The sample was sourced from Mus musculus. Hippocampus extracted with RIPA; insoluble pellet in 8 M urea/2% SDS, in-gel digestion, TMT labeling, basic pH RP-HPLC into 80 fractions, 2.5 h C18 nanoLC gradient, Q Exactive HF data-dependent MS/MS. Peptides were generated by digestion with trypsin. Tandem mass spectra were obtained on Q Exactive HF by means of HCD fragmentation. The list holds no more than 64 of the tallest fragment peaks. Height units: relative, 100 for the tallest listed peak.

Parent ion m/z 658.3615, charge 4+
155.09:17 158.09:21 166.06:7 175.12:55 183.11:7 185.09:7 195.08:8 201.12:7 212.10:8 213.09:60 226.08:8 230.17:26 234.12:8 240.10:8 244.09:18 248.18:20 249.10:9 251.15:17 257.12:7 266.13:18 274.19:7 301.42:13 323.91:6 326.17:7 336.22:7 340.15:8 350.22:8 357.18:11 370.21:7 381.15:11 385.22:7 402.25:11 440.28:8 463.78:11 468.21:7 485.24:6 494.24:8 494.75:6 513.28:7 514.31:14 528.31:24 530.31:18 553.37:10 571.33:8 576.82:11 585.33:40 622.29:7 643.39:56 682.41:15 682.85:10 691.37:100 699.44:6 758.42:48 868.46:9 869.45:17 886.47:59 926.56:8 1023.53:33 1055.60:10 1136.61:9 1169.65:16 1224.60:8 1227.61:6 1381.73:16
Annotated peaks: b10++ 691.37 | internal-PD 213.09 | y7 886.47 | y5 643.39 | y1 175.12 | y6 758.42 | b8++ 585.33 | y8 1023.53 | whole tag 230.17 | b7++ 528.31 | y1-NH3 158.09 | y4 530.31 | internal-HQ 266.13 | internal-NE 244.09 | y7-NH3 869.45 | internal-LH 251.15 | b10 1381.73 | b8 1169.65 | b4-NH3 682.41 | b8-NH3++ 576.82 | y3 402.25 | internal-ELN 357.18 | internal-HQD 381.15 | b6++ 463.78 | b7 1055.60 | b3-NH3 553.37 | y7-H2O 868.46 | y9 1136.61 | b4++ 350.22 | internal-NE-H2O 226.08 | b6 926.56 | internal-NP 212.10 | internal-LHQD 494.24 | b2-NH3 440.28 | internal-PD-CO 185.09 | internal-PDI 326.17 | internal-QQ 257.12 | y2 274.19 | y3-NH3 385.22 | y4-NH3 513.28 | internal-IQQ 370.21 | internal-QDIQ 485.24 | b4 699.44
Rank 1: (+229.16)-ARLELNENPDILHQDIQQVR
Certainty: almost certain
Mods: a TMT 6/10/11-plex tag on the N-terminus
Elemental formula: C110[13C]4H189N34[15N]O36
Calculated monoisotopic mass: 2629.4139 Da
Mass error: +1.1 ppm
Bond coverage: 14 of 19
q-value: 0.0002
Organism: Mus musculus
Order taken from the database: A1-E4, L5-N6, P9-D10